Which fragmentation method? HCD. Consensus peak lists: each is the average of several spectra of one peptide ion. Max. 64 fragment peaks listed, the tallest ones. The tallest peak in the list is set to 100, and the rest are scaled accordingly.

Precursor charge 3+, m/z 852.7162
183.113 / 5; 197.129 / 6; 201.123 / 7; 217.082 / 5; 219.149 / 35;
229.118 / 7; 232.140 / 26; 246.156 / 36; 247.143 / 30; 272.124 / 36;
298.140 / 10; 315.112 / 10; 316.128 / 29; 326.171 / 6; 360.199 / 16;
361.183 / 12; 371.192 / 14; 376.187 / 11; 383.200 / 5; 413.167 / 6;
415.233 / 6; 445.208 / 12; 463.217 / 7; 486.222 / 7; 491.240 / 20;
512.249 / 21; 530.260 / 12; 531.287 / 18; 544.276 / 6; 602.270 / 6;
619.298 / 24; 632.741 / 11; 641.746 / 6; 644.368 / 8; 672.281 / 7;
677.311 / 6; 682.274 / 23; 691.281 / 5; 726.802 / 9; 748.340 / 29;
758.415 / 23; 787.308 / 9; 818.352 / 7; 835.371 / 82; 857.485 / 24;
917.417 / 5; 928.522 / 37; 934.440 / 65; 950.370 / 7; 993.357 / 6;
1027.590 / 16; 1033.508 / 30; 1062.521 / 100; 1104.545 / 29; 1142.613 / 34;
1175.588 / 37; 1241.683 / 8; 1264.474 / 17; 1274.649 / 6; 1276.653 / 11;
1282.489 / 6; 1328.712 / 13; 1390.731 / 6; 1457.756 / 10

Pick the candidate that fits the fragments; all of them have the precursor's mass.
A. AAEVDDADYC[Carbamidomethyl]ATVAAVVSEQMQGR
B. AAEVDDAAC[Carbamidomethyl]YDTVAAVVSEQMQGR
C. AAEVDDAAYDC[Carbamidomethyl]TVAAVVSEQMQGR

Best fit: A
Matching b and y ions: 18 for A, 16 for B and 16 for C.

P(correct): 99%
Explained peaks: 232.140 y2 | 360.199 y3 | 491.240 y4 | 619.298 y5 | 748.340 y6 | 835.371 y7 | 934.440 y8 | 1033.508 y9 | 1104.545 y10 | 1175.588 y11 | 1274.649 y12 | 272.124 b3 | 371.192 b4 | 486.222 b5 | 672.281 b7 | 787.308 b8 | 950.370 b9 | 1282.489 b12 | 602.270 y5-NH3 | 818.352 y7-NH3 | 917.417 y8-NH3 | 1264.474 b12-H2O | 183.113 TV-H2O internal | 201.123 TV internal | 217.082 SE internal | 229.118 EV internal